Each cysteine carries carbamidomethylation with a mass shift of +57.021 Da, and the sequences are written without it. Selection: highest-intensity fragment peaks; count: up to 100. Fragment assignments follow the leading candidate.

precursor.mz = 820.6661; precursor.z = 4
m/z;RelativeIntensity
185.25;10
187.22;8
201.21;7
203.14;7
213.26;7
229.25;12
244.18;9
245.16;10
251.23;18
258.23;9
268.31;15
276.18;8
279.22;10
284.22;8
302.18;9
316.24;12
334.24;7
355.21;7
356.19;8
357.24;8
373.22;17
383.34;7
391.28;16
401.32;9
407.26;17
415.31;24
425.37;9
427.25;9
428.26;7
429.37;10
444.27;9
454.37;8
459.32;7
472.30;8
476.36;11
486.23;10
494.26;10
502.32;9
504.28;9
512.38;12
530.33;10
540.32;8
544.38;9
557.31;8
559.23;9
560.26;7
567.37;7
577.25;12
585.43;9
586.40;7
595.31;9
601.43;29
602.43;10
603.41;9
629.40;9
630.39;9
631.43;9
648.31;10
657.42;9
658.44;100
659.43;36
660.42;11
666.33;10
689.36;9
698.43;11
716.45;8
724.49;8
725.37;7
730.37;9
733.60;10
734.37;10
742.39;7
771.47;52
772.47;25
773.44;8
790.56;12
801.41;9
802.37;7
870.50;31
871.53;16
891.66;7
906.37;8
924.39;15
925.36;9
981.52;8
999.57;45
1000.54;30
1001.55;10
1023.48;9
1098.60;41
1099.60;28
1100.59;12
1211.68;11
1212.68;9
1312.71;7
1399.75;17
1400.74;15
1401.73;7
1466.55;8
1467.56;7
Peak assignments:
268.31,y2
415.31,y3
544.38,y4
601.43,y5
658.44,y6
771.47,y7
870.50,y8
999.57,y9
1098.60,y10
1211.68,y11
1312.71,y12
1399.75,y13
279.22,b2
407.26,b3
494.26,b4
595.31,b5
666.33,b6
924.39,b10
1023.48,b11
1466.55,b15
790.56,b16^2
891.66,b18^2
981.52,y9-18
577.25,b5-18
648.31,b6-18
906.37,b10-18
251.23,y2-17 or a2
602.43,y5 13C
659.43,y6 13C
772.47,y7 13C
871.53,y8 13C
925.36,b10 13C
1099.60,y10 13C
1212.68,y11 13C
1400.74,y13 13C
1467.56,b15 13C
Possible peptides: {"MFQSTAGSGGVQEDALMAVSTLVEVLGGEFLK[Label:13C(6)15N(2)]": "confident, 99%"}
Modified residues: a heavy SILAC label on K32 | Molecular formula: C137[13C]6H231N33[15N]2O48S2 | Precursor mass error: +1.8 ppm | Species: Homo sapiens | Measured neutral mass: 3278.635 Da

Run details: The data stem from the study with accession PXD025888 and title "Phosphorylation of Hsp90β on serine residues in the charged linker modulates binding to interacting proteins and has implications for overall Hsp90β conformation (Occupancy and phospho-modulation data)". Species: Homo sapiens. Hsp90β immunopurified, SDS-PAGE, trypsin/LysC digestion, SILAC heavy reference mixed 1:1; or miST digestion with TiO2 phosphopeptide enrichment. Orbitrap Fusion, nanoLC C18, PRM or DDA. These spectra were measured on Orbitrap Fusion. Fragment m/z values are accurate only to about 0.5.